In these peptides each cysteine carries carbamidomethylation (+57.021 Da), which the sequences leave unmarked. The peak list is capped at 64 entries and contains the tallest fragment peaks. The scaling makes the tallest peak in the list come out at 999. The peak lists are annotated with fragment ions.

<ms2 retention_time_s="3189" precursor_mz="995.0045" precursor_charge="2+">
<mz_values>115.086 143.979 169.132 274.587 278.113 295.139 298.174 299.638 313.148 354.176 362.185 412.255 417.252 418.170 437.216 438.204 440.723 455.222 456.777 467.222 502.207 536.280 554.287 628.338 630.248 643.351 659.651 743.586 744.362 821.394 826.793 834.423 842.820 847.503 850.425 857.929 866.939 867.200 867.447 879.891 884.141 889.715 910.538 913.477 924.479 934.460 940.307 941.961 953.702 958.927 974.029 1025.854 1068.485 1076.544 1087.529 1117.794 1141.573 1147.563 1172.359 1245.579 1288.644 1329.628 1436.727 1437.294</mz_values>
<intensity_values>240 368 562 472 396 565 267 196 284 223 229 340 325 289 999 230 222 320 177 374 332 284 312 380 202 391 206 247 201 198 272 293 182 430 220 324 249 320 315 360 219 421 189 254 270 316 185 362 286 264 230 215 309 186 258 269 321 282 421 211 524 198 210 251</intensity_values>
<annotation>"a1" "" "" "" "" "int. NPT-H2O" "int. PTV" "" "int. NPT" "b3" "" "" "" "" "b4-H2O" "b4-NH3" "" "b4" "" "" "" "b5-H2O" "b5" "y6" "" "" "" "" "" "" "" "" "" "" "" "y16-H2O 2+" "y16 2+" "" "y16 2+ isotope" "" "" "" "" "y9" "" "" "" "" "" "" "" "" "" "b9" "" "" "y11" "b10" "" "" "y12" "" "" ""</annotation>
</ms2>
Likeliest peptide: [Carbamyl]-VNPTVFFDIAVDGEPLGR - fairly confident
Calculated monoisotopic mass: 1988.0003 Da
Cleavages seen: 9 of 17
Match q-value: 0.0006
From protein: Peptidyl-prolyl cis-trans isomerase A (PPIA, P62937)
Species: Homo sapiens

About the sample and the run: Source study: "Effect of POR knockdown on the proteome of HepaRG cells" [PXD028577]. Material from Homo sapiens was analysed. Sample conditions: strain: HepaRG; material: differentiated HepaRG cells; genotype: vector control. Digested with trypsin. Recorded on 6550 iFunnel Q-TOF LC/MS.